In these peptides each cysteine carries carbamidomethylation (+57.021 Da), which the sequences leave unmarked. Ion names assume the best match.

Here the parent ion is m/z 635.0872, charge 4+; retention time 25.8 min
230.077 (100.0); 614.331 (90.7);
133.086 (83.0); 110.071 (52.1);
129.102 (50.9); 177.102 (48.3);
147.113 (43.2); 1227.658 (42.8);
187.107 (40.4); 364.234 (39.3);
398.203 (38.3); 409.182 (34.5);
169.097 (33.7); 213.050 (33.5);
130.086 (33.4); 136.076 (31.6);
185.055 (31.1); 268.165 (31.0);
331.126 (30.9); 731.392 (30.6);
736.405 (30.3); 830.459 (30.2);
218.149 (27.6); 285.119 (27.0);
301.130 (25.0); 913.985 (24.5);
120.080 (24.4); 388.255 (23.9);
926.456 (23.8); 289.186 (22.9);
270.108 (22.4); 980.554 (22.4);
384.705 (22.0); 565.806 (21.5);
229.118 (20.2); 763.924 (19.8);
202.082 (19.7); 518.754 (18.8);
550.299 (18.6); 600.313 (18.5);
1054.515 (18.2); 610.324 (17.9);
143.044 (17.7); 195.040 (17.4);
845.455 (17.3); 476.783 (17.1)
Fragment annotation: 147.113 = y1 | 218.149 = y2 | 289.186 = y3 | 388.255 = y4 | 731.392 = y7 | 830.459 = y8 | 565.806 = y11++ | 1227.658 = y12 | 614.331 = y12++ | 763.924 = y15++ | 845.455 = y16++ | 913.985 = y17++ | 736.405 = y21+++ | 230.077 = b2 | 331.126 = b3 | 129.102 = y1-H2O | 130.086 = y1-NH3 | 213.050 = b2-NH3 | 202.082 = a2 | 169.097 = int PA | 229.118 = int VE | 268.165 = int PAV | 270.108 = int PGD | 301.130 = int HY | 398.203 = int PGDK | 110.071 = imm. H | 136.076 = imm. Y
Peptide: DNTPAVIHYSIVPGDKVEVDVAAK
ID confidence: 0.50
Alternative assignments: DNTPAVIHYSLVPGDKVEVDVAAK 0.50
Mass alone cannot separate the I and L versions.

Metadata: Experimental condition: material: biological traces on historical clothing; extract: SDS-PAGE single band, trypsin digest. Proteolysis was carried out with trypsin. Source instrument: Orbitrap Astral.